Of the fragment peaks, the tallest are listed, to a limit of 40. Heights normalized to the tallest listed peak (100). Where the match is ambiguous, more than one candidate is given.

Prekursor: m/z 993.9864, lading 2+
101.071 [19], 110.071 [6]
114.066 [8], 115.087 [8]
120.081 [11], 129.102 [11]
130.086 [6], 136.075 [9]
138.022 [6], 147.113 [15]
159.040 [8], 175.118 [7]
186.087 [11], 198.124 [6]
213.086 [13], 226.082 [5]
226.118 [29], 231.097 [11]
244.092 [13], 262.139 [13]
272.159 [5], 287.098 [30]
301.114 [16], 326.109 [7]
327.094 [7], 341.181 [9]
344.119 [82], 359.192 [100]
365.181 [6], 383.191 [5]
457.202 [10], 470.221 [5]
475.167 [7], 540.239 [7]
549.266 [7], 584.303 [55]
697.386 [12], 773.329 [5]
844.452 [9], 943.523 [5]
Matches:
1. (+43.01)-DQGLTEEDIVFLPQPDK 85%
Elemental formula: C87H135N21O32
Error: +0.0 ppm
Matched intensity: 83%
Bonds covered: 11 of 16
Organism: Rattus norvegicus
Order taken from the database: T5-I9, P13-Q14
Marked peaks: 359.192: y3, 344.119: b3, 584.303: y5, 287.098: b2, 226.118: internal-PQ, 101.071: Q immonium, 147.113: y1, 213.086: internal-PD, 262.139: y2, 697.386: y6, 129.102: y1-18, 120.081: F immonium, 186.087: internal-QG, 231.097: internal-TE, 457.202: b4, 844.452: y7, 341.181: y3-18, 159.040: b1, 326.109: b3-18, 327.094: b3-17, 475.167: internal-TEED, 540.239: b5-18, 130.086: y1-17, 198.124: internal-PQ-28, 470.221: y4-17, 943.523: y8, 272.159: internal-GLT

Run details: In terms of species, the sample is from Rattus norvegicus. The study defines the protein composition of scent marks deposited by female rats and compares it with voided urine and clitoral gland extracts to identify the tissue origin of scent proteins. Samples come from Brown Norway and Wistar Han laboratory females and from wild-caught females, and were analysed by label-free quantitative proteomics. Conditions of this sample: method: nanoLC-MS/MS, data-dependent acquisition, label-free. Protein digestion was performed with trypsin.